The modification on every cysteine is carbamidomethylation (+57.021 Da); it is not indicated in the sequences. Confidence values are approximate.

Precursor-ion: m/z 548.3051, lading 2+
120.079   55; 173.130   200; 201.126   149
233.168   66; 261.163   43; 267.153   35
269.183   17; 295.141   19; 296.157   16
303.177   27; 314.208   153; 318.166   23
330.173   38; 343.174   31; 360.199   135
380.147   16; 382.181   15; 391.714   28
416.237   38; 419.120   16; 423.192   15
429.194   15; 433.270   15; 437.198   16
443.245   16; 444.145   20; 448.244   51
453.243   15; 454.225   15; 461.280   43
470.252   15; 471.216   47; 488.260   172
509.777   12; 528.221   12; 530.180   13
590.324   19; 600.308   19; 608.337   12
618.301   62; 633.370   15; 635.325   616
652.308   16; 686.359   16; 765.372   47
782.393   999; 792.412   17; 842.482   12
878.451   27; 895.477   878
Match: SLLFFQGQR (firm)
Chemical formula: C51H78N14O13
Explained intensity: 85%
Cleavages seen: 6 of 8
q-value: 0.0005
Assignments: 120.079 [imm(F)], 173.130 [a2], 201.126 [b2], 303.177 [y2], 314.208 [b3], 318.166 [y5++], 343.174 [y3-NH3], 360.199 [y3], 448.244 [y7++], 461.280 [b4], 488.260 [y4], 590.324 [b5-H2O], 608.337 [b5], 618.301 [y5-NH3], 635.325 [y5], 765.372 [y6-NH3], 782.393 [y6], 878.451 [y7-NH3], 895.477 [y7]

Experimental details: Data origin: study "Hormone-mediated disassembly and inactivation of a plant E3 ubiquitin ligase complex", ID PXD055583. The biological source of the sample is Arabidopsis thaliana. Protease: trypsin. Acquired on TripleTOF 5600.